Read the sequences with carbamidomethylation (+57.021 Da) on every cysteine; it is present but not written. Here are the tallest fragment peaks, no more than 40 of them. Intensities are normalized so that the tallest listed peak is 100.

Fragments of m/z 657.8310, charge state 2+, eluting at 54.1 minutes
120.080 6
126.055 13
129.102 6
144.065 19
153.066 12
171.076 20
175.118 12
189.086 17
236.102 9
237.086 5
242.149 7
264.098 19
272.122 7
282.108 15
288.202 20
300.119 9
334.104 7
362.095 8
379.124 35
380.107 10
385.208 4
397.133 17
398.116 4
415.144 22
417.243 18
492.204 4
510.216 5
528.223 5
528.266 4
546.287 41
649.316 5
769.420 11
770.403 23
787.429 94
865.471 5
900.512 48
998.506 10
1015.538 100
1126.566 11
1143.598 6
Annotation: 175.118 -> y1 +R | 288.202 -> y2 +L | 417.243 -> y3 +E | 546.287 -> y4 +E | 787.429 -> y6 +QL | 900.512 -> y7 +L | 1015.538 -> y8 +D | 1143.598 -> y9 +Q | 300.119 -> b2 +[Acetyl]-EQ | 415.144 -> b3 +D | 528.223 -> b4 +L | 769.420 -> y6-H2O | 770.403 -> y6-NH3 | 998.506 -> y8-NH3 | 1126.566 -> y9-NH3 | 282.108 -> b2-H2O | 397.133 -> b3-H2O | 398.116 -> b3-NH3 | 510.216 -> b4-H2O | 144.065 -> a1 | 272.122 -> a2 | 649.316 -> precursor-NH3^2+ | 242.149 -> int LQ
Ranked matches:
1. [Acetyl]-EQDLQLEELR (99%)
Mods: acetylation on the N-terminus | Formula: C55H91N15O22 | Calculated mass: 1313.6463 Da | Precursor mass error: +0.9 ppm | Explained intensity: 73% | Source protein: General vesicular transport factor p115 (USO1, O60763) | Observed mass: 1313.647 Da | Order taken from the database: Q5-L6

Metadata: Organism(s): Homo sapiens. Digestion enzyme: trypsin. MS/MS fragmentation: HCD.